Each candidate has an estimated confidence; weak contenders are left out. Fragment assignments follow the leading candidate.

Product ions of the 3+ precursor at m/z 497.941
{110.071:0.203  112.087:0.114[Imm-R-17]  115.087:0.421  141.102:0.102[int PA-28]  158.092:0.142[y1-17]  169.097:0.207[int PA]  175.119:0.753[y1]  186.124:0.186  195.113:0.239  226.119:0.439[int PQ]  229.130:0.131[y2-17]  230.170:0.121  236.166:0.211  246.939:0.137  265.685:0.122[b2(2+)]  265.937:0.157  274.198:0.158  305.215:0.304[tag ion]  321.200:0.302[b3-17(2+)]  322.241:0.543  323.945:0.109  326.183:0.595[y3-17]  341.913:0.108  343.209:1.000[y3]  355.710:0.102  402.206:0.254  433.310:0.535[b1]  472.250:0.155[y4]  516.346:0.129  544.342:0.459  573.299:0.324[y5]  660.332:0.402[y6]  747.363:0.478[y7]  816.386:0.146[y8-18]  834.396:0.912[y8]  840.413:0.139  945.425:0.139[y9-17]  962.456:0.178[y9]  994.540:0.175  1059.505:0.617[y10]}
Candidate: [TMTpro]-KPQSSSTEPAR (0.99)
Elemental formula: C56[13C]7H107N17[15N]2O22
Matched intensity: 68%
Backbone bonds with an ion: 9 of 10
Protein: Hepatoma-derived growth factor-related protein 2 (HDGFL2, Q7Z4V5)
Residues: 415-425

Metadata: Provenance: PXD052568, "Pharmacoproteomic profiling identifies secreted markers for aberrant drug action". The biological source of the sample is Homo sapiens. Experimental condition: strain: HepaRG. Digestion of the proteins employed trypsin.